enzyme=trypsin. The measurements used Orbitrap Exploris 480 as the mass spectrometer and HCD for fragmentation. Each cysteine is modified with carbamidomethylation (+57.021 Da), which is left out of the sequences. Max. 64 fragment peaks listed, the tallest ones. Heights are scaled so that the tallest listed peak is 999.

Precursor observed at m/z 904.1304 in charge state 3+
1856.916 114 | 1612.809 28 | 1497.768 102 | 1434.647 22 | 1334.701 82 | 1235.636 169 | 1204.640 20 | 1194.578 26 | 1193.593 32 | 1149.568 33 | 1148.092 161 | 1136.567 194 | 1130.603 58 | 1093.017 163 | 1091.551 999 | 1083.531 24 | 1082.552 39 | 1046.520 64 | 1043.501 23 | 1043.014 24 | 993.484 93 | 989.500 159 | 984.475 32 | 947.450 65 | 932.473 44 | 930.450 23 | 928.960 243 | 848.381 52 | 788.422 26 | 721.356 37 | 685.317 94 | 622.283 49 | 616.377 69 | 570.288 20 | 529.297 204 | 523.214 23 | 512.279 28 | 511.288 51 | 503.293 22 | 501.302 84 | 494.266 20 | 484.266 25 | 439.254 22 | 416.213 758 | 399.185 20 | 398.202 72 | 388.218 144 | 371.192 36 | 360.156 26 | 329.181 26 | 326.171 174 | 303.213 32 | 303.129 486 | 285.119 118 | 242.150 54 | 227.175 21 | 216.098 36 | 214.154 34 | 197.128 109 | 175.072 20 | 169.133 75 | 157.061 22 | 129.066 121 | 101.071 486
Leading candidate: SSQIIPVEPFDYVVFGGSGDLAERK
Confidence: 0.99
Mods: none | Molecular formula: C123H188N30O39 | Theoretical neutral mass: 2709.3650 Da | Precursor mass error: +1.6 ppm | Explained intensity: 87% | Cleavages seen: 17 of 24 | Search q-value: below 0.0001 | Precursor neutral mass: 2709.369 Da | Order not fixed by the main ion series: P9-D11, G17-S18, G19-D20, A22-E23, R24-K25
Interpreted peaks:
303.213: y2
503.293: y4
616.377: y5
788.422: y7
932.473: y9
989.500: y10
1136.567: y11
1235.636: y12
1334.701: y13
1497.768: y14
1856.916: y17
928.960: y17++
993.484: y18++
1043.014: y19++
1091.551: y20++
1148.092: y21++
175.072: b2
303.129: b3
416.213: b4
529.297: b5
984.475: y18-H2O++
157.061: b2-H2O
285.119: b3-H2O
398.202: b4-H2O
399.185: b4-NH3
511.288: b5-H2O
388.218: a4
501.302: a5
169.133: internal PV-CO
197.128: internal PV
214.154: internal QI-CO
216.098: internal SQ
227.175: internal II
242.150: internal QI
326.171: internal PVE
329.181: internal SQI
360.156: internal PFD
439.254: internal IPVE
523.214: internal PFDY
570.288: internal PVEPF
622.283: internal PFDYV
685.317: internal PVEPFD
721.356: internal PFDYVV
101.071: Q immonium